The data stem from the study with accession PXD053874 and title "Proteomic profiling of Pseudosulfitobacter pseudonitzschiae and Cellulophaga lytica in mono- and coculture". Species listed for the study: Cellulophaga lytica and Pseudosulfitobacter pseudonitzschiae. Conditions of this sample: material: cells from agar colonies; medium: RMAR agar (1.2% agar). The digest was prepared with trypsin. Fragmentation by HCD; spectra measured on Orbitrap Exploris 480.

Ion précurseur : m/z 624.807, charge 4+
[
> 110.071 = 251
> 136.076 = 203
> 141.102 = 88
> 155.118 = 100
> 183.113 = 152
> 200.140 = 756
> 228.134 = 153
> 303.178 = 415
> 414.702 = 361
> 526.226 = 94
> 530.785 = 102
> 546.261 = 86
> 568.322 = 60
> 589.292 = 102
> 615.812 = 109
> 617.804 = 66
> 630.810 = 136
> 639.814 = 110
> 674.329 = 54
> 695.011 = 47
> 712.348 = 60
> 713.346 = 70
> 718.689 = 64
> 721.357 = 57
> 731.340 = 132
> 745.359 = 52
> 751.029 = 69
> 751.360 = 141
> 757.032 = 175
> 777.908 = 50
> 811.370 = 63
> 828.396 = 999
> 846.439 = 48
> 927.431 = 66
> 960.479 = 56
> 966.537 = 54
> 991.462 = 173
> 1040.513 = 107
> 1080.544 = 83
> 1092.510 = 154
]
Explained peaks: 303.178 (y(2)); 546.261 (y(4)); 674.329 (y(5)); 731.340 (y(6)); 828.396 (y(7)); 414.702 (y(7)++); 991.462 (y(8)); 1092.510 (y(9)); 721.357 (y(12)++); 777.908 (y(13)++); 846.439 (y(14)++); 960.479 (y(16)++); 695.011 (y(17)+++); 718.689 (y(18)+++); 757.032 (y(19)+++); 228.134 (b(2)); 589.292 (b(15)+++); 811.370 (y(7)-NH3); 200.140 (a(2)); 526.226 (internal PGQQD); 110.071 (imm(H)); 136.076 (imm(Y))
Sequences that fit:
  NLDAYNNHIVLHTYPGQQDQR, high, 99%
Molecular formula: C108H162N34O35 | Intensity explained: 73% | Bonds covered: 14 of 20 | Source protein: Carbohydrate binding family 6 (Celly_3114, F0RDX6) | Protein positions: 413-433 | Neutral mass: 2495.199 Da | Order not fixed by the main ion series: N1-L2, V10-H12, Q18-D19, Q20-R21